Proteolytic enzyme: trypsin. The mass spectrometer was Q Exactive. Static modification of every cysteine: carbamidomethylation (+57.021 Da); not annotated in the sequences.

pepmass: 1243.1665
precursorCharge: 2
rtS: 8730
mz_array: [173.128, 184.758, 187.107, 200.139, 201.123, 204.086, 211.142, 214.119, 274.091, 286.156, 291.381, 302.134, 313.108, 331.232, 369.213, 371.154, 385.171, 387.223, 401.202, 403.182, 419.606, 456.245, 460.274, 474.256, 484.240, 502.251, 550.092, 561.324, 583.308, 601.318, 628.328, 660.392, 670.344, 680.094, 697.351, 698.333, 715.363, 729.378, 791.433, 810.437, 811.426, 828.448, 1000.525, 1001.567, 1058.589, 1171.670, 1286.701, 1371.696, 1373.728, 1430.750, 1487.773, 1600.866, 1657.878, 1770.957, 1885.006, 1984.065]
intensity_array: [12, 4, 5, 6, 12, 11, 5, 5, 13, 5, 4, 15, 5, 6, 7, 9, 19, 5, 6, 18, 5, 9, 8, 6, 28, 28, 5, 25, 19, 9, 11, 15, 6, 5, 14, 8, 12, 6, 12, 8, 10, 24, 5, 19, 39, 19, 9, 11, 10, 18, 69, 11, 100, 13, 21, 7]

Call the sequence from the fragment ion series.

The precursor sits at m/z 1243.1665 with charge 2+, so the neutral mass is 2484.318 Da.

y ladder (C-terminus first), start = water + proton (19.018):
y? 331.232: +312.214 = maybe R + R
y? 460.274: +129.042 = E
y? 561.324: +101.050 = T
y? 660.392: +99.068 = V
y? 791.433: +131.041 = M
y? 1001.567: +210.134 = tentatively L/I + P, order unknown
y? 1058.589: +57.022 = G
y? 1171.670: +113.081 = L/I
y? 1286.701: +115.031 = D
y? 1373.728: +87.027 = S
y? 1430.750: +57.022 = G
y? 1487.773: +57.023 = G
y? 1600.866: +113.093 = L/I
y? 1657.878: +57.012 = G
y? 1770.957: +113.079 = L/I
y? 1885.006: +114.049 = N
y? 1984.065: +99.059 = V
Mass difference, last y ion to MH+: 501.26 = a gap, left open

Start at 1.007 (a proton) and follow the b series from the N-terminus:
b2 201.123: +200.116 = tentatively L/I + S, or T + V, order unknown
b4 403.182: +202.059 = tentatively A + M, or D + S, order unknown
b5 502.251: +99.069 = V
b6 601.318: +99.067 = V
b7 715.363: +114.045 = N
b8 828.448: +113.085 = L/I

Combined: (200.116 Da)(202.059 Da)VVNLGLGGSDLG(210.134 Da)MVTE(312.214 Da). These steps give only the mass of each gap. L stands for leucine or isoleucine, which have the same mass.

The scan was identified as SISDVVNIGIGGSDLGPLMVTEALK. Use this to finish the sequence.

The gap of 200.116 is SI, calculated 200.116.
The gap of 202.059 is SD, calculated 202.059.
The gap of 210.134 is PL, calculated 210.137.
The gap of 312.214 is ALK, calculated 312.216.
Peptide mass: 2484.315 Da (calculated).

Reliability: 0.99
Fragment assignments:
a2+ 173.128
b2+ 201.123
int(PL) 211.142
int(VN) 214.119
int(SDV) 302.134
y3+ 331.232
b4-H2O+ 385.171
int(SDVV) 401.202
b4+ 403.182
y4+ 460.274
a5+ 474.256
b5-H2O+ 484.240
b5+ 502.251
y5+ 561.324
b6-H2O+ 583.308
b6+ 601.318
y6+ 660.392
b7-H2O+ 697.351
b7-NH3+ 698.333
b7+ 715.363
y7+ 791.433
b8-H2O+ 810.437
b8-NH3+ 811.426
b8+ 828.448
y9+ 1001.567
y10+ 1058.589
y11+ 1171.670
y12+ 1286.701
y13+ 1373.728
y14+ 1430.750
y15+ 1487.773
y16+ 1600.866
y17+ 1657.878
y18+ 1770.957
y19+ 1885.006
y20+ 1984.065